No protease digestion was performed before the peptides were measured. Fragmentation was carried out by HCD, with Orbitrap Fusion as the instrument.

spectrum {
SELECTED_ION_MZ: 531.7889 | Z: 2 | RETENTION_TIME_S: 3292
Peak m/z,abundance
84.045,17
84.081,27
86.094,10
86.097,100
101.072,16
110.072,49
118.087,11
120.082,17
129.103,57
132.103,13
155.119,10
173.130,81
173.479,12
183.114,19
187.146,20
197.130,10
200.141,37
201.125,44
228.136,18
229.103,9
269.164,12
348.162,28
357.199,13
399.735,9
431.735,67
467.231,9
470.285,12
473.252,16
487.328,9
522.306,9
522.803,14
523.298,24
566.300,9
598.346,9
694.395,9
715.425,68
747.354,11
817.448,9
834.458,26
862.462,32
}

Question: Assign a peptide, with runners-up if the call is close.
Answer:
1. TVM(ox)PMKIQV	firm, 99%

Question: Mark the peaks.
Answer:
84.045	imm. Q-NH3
84.081	imm. K-NH3
86.097	imm. L/I
101.072	imm. Q
118.087	y(1)
173.130	a(2)
183.114	b(2)-H2O
201.125	b(2)
228.136	y(2)-H2O
229.103	int(PM)
348.162	b(3)
357.199	int(PMK)
399.735	y(7)-CH4SO++
431.735	y(7)++
470.285	int(PMKI)
473.252	b(8)++
487.328	y(4)
598.346	int(PMKIQ)
715.425	y(6)
862.462	y(7)

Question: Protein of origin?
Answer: Bridge-like lipid transfer protein family member 3B (BLTP3B, A0JNW5), residues 1308 to 1316.

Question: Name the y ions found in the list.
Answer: y1, y4, y6 and y7.

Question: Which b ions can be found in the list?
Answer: b2, b3 and b8.